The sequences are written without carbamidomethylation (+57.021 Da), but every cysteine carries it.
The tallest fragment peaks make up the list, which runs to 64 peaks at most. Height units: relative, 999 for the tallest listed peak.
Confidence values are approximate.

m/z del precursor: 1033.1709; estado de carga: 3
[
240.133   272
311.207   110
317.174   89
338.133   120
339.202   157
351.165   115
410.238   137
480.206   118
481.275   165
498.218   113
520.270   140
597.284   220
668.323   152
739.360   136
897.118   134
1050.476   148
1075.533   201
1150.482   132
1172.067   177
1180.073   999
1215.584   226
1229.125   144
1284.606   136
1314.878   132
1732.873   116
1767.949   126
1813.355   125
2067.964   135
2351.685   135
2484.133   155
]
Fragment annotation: int PAA at 240.133 | b3-H2O at 338.133 | int PAAV at 339.202 | int PAAVA at 410.238 | b5-H2O at 480.206 | int PAAVAA at 481.275 | b5 at 498.218 | b6 at 597.284 | b7 at 668.323 | b8 at 739.360 | y9 at 1075.533 | y22 2+ at 1180.073 | y23 2+ at 1215.584
Top candidate: EEPAAVAAPPVPEPSPSSPPDQRDETADLK (low)
Precursor neutral mass: 3096.491 Da

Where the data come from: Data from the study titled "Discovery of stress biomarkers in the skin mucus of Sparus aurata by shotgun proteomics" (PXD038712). Sample from Sparus aurata. The digesting enzyme was trypsin. What were the spectra measured on? Q Exactive.